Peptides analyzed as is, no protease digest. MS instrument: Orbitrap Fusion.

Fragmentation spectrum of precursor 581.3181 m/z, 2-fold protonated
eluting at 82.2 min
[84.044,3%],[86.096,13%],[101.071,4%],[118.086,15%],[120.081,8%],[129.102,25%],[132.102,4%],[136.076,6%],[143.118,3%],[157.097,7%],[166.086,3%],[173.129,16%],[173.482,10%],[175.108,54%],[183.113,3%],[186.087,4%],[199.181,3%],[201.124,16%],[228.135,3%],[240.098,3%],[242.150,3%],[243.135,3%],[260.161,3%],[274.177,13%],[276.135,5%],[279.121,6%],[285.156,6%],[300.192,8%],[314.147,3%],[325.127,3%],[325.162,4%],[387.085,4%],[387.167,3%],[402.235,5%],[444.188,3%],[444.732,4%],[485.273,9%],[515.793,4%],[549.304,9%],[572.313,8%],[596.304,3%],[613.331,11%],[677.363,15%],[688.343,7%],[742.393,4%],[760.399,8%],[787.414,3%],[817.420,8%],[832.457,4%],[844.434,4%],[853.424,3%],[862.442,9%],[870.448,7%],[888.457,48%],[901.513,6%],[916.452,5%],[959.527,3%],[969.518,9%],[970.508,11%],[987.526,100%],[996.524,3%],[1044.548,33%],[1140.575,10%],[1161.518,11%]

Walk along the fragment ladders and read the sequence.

The precursor at m/z 581.3181, charge 2+, has a neutral mass of 1160.622 Da.

y-ion series, C-terminus onward, starting at 19.018 (water plus a proton):
y1 118.086: +99.068 = V
y2 175.108: +57.022 = G
y3 274.177: +99.069 = V
y? 402.235: +128.058 = a gap that fits Q, or A + G (order open)
y? 549.304: +147.069 = F
y? 677.363: +128.059 = Q
y? 862.442: +185.079 = a gap that fits A + N, or G + Q (order open)
Mass difference, last y ion to MH+: 299.19 = a stretch of undetermined residues

b series read N-terminus first; origin at a proton (1.007):
b2 201.124: +200.117 = a gap that fits L/I + S, or T + V (order open)
b3 300.192: +99.068 = V
b5 485.273: +185.081 = a gap that fits A + N, or G + Q (order open)
b6 613.331: +128.058 = Q
b7 760.399: +147.068 = F
b8 817.420: +57.021 = G
b9 888.457: +71.037 = A
b10 987.526: +99.069 = V
b11 1044.548: +57.022 = G
Difference between MH+ less water and the last b ion: 99.07 = V

Combined: [gap 200.117]V[gap 185.081]QFGAVGV. These steps give only the mass of each gap.

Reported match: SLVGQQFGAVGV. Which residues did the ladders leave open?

200.117 Da is SL, whose residues add up to 200.116.
185.081 Da is GQ, whose residues add up to 185.080.
The peptide's calculated mass is 1160.619 Da.

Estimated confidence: 99%
Marked peaks: 118.086 is y1 +V, 175.108 is y2 +G, 274.177 is y3 +V, 402.235 is y5 +GA, 549.304 is y6 +F, 677.363 is y7 +Q, 862.442 is y9 +GQ, 201.124 is b2 +SL, 300.192 is b3 +V, 485.273 is b5 +GQ, 613.331 is b6 +Q, 760.399 is b7 +F, 817.420 is b8 +G, 888.457 is b9 +A, 987.526 is b10 +V, 1044.548 is b11 +G, 157.097 is y2-H2O, 183.113 is b2-H2O, 596.304 is b6-NH3, 742.393 is b7-H2O, 870.448 is b9-H2O, 969.518 is b10-H2O, 970.508 is b10-NH3, 173.129 is a2, 959.527 is a10, 572.313 is p-H2O²⁺, 186.087 is int(GQ), 228.135 is int(GAV), 276.135 is int(QF), 285.156 is int(VGQ), 314.147 is int(GQQ), 84.044 is imm(Q-NH3), 86.096 is imm(L/I), 101.071 is imm(Q), 120.081 is imm(F)